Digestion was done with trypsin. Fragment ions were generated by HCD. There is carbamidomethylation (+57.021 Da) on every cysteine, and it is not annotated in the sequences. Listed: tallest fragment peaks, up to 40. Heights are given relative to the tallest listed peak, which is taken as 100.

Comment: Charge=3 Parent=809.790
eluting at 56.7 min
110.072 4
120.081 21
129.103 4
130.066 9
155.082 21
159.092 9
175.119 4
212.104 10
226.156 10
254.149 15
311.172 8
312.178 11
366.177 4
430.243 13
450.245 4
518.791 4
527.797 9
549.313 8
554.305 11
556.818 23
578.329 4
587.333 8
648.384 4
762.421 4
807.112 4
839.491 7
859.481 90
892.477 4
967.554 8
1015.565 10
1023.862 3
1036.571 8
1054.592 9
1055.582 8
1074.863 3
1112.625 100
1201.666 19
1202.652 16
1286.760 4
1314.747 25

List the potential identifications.
(+42.01)-LLKWWAQSFLPGVPNVVAGFR
Confidence: 90%
Runners-up: none in contention

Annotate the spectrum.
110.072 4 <?>
120.081 21 <F immonium>
129.103 4 <?>
130.066 9 <?>
155.082 21 <PG internal>
159.092 9 <W immonium>
175.119 4 <y1+>
212.104 10 <PN internal>
226.156 10 <?>
254.149 15 <PGV internal>
311.172 8 <VPN internal>
312.178 11 <?>
366.177 4 <?>
430.243 13 <y8++>
450.245 4 <y4+>
518.791 4 <?>
527.797 9 <?>
549.313 8 <y5+>
554.305 11 <?>
556.818 23 <y11++>
578.329 4 <?>
587.333 8 <?>
648.384 4 <y6+>
762.421 4 <y7+>
807.112 4 <?>
839.491 7 <?>
859.481 90 <y8+>
892.477 4 <?>
967.554 8 <?>
1015.565 10 <y10+>
1023.862 3 <?>
1036.571 8 <?>
1054.592 9 <?>
1055.582 8 <b8+>
1074.863 3 <?>
1112.625 100 <y11+>
1201.666 19 <?>
1202.652 16 <b9+>
1286.760 4 <?>
1314.747 25 <?>

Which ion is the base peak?
m/z 1112.625: y11+, the last 11 residues (PGVPNVVAGFR), charge 1+.

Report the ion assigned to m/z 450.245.
Identity of m/z 450.245: y4+ - the last 4 residues (AGFR), charge 1+.